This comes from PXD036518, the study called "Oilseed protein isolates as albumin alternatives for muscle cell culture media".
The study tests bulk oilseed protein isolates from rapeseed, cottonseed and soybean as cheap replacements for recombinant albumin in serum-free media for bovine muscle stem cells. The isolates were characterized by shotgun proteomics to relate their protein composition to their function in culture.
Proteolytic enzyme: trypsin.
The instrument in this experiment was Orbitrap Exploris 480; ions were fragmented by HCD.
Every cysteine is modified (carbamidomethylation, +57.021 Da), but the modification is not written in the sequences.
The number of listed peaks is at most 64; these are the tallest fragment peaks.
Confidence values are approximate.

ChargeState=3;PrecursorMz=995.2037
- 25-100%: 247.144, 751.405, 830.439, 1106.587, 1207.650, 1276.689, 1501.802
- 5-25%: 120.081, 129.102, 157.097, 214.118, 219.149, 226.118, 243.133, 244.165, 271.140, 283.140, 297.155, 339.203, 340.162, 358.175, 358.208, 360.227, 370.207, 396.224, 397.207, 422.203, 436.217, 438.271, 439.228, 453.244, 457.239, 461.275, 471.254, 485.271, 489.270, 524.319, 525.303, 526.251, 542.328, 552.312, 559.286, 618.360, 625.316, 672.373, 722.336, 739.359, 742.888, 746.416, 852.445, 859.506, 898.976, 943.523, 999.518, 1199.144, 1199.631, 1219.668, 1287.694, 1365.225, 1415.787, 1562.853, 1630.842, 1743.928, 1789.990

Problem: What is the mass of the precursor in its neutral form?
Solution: In daltons, 2982.589, from (m/z − 1.00728) × 3.

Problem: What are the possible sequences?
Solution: VGVNSIPGIEEVNIFKDDVVIQFINPK (99%)

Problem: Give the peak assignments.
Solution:
ion	m/z
y21^2+	1207.650
y2	244.165
y3	358.208
immonium F	120.081
y13	1562.853
b6-18	552.312
y21-17^2+	1199.144
b5-18	439.228
b2	157.097
internal PGIEE	526.251
y11	1287.694
b5	457.239
y12	1415.787
internal PGIEEV	625.316
a2	129.102
y6	746.416
y15	1789.990
y5	618.360
b4	370.207
internal GVN	271.140
y7	859.506
internal PGIE	397.207

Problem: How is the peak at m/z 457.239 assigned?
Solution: The ion b5 accounts for m/z 457.239: the first 5 residues (VGVNS), charge 1+.

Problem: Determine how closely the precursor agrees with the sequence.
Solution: The calculated m/z equals 995.2095; accordingly, the error equals -5.8 ppm.